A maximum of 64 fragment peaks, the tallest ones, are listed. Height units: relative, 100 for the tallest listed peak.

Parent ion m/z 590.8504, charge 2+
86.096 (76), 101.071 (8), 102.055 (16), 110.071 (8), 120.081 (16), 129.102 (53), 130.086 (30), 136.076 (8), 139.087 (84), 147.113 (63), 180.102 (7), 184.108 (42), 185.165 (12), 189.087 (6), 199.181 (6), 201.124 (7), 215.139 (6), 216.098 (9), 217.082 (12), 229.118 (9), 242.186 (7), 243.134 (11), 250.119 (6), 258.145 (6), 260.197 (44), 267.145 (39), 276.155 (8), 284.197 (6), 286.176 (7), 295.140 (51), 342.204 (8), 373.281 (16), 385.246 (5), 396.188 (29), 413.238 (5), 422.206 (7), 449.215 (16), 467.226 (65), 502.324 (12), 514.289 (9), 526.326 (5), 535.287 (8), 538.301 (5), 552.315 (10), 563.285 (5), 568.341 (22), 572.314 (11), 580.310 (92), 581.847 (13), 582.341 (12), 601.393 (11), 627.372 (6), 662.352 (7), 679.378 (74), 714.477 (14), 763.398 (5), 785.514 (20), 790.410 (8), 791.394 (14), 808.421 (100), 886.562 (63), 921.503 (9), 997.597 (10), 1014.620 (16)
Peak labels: no ion series assigned
Top hit: unknown
Observed mass: 1179.686 Da

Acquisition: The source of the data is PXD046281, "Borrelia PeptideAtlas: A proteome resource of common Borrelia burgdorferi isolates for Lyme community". Sample: Borreliella burgdorferi. Sample details: run type: fraction series; strain: B31-5A4; extract: total proteome, high pH reversed-phase fractionation; fraction: fraction 8.